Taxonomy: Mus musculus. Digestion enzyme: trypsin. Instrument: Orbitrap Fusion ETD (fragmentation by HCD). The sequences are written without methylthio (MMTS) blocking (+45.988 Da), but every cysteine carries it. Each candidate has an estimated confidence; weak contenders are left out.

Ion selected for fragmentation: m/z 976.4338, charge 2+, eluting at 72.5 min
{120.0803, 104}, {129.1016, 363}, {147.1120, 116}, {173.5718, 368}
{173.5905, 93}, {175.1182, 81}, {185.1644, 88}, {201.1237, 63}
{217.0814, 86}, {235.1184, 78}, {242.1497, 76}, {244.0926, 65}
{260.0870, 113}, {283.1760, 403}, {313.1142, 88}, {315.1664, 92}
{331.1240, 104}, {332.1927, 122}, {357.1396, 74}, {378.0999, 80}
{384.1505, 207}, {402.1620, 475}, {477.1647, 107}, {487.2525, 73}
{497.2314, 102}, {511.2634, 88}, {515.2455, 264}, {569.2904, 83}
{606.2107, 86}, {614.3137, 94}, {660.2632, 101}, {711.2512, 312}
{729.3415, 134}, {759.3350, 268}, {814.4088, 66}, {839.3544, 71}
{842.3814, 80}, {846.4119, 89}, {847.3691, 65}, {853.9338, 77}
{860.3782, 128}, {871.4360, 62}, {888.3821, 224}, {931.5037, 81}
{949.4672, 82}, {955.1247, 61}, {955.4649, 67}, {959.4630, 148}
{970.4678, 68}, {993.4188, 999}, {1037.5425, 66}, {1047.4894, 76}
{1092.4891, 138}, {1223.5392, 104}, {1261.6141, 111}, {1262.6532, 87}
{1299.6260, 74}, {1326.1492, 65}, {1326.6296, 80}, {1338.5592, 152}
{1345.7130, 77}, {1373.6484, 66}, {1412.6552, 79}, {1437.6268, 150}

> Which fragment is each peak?
711.2512 [y6], 839.3544 [y7 +K], 993.4188 [y9 +PG], 1092.4891 [y10 +V], 1223.5392 [y11 +M], 1338.5592 [y12 +D], 1437.6268 [y13 +V], 260.0870 [b3 +SGD], 331.1240 [b4 +A], 402.1620 [b5 +A], 515.2455 [b6 +I], 614.3137 [b7 +V], 729.3415 [b8 +D], 860.3782 [b9 +M], 217.0814 [y2-H2O], 313.1142 [b4-H2O], 384.1505 [b5-H2O], 497.2314 [b6-H2O], 487.2525 [a6], 244.0926 [internal GDA], 283.1760 [internal PGK], 378.0999 [internal PMC], 477.1647 [internal PMCV], 606.2107 [internal PMCVE], 660.2632 [internal PGKPMC]

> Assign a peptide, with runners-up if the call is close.
1) SGDAAIVDMVPGKPMCVES, probability 0.99